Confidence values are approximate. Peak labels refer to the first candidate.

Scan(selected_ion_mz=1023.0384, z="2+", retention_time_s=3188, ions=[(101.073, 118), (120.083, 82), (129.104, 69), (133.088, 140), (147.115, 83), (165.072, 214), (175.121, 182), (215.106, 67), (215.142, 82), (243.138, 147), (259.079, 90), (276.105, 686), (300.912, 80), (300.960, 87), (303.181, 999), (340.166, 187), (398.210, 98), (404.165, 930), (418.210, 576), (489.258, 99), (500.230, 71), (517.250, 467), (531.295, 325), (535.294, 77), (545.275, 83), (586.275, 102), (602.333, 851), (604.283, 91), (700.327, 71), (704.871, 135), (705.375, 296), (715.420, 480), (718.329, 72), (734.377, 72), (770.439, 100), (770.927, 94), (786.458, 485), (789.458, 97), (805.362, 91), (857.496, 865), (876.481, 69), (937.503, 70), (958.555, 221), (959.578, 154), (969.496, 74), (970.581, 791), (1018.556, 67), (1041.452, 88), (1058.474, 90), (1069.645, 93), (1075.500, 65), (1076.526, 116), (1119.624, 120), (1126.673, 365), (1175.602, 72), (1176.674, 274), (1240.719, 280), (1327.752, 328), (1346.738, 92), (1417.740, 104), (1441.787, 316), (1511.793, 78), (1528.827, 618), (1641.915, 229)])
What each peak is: 175.121 y1, 303.181 y2, 418.210 y3, 531.295 y4, 602.333 y5, 715.420 y6, 786.458 y7, 857.496 y8, 970.581 y9, 1069.645 y10, 1126.673 y11, 1240.719 y12, 1327.752 y13, 1441.787 y14, 1528.827 y15, 1641.915 y16, 276.105 b2, 404.165 b3, 517.250 b4, 604.283 b5, 718.329 b6, 805.362 b7, 1075.500 b10, 1511.793 y15-NH3, 876.481 y17-H2O++, 259.079 b2-NH3, 340.166 b3-CH4SO, 586.275 b5-H2O, 1058.474 b10-NH3, 489.258 a4, 101.073 Q immonium
Peptide: M(+15.99)QQLSNSNGVIAALAIDQR
Estimated confidence: very strong, 99%
PTMs: oxidation on M1 | Elemental formula: C84H145N27O30S | Explained intensity: 75% | Backbone bonds with an ion: 17 of 18 | Taxon: Carnobacterium maltaromaticum | Precursor neutral mass: 2044.062 Da | Residues whose order the peaks leave open: M1-Q2

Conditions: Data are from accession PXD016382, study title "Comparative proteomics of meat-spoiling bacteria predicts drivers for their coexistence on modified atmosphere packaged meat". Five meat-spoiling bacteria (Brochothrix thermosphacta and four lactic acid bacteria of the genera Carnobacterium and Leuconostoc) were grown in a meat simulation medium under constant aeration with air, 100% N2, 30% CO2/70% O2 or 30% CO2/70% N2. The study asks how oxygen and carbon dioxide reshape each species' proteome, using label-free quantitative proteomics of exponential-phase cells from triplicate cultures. Proteolytic enzyme: trypsin. For these measurements the instrument was Q Exactive HF-X and fragmentation was done by HCD.